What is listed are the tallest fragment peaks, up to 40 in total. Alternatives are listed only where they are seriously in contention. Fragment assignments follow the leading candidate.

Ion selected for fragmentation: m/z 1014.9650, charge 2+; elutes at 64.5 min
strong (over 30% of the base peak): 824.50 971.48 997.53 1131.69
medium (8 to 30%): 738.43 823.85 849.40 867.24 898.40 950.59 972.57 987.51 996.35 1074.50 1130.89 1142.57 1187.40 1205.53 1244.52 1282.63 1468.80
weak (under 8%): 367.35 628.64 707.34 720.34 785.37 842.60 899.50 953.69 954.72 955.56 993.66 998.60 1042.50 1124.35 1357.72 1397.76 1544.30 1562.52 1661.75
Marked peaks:
824.50 → y7
987.51 → y8 +Y
1074.50 → y9 +S
1131.69 → y10 +G
1244.52 → y11 +L
1357.72 → y12 +L
785.37 → b7
898.40 → b8 +L
955.56 → b9 +G
1042.50 → b10 +S
1205.53 → b11 +Y
1187.40 → b11-H2O
899.50 → b8 iso1
Suggested sequence: LDQEDALLGSYPVDDGC[+57.0215]R[+6.0201]
Estimated confidence: 90%
Mods: carbamidomethylation on C17 and a heavy SILAC label on R18
Calculated monoisotopic mass: 2027.9202 Da
Explained intensity: 30%
Protein match: Tubulin-folding cofactor B (Tbcb, Q9D1E6)
Observed mass: 2027.915 Da
Order not shown by the fragments: L1-A6, P12-R18

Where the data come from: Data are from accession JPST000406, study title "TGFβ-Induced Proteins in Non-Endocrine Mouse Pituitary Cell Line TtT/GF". In terms of species, the sample is from Mus musculus. Sample conditions: strain: TtT/GF; material: cultured cells; silac mix: vehicle (light) and TGFβ (heavy); fraction: fraction 1. Cleaved with trypsin. Which instrument? LTQ Orbitrap. Fragment masses are of low resolution, good to about 0.5 m/z.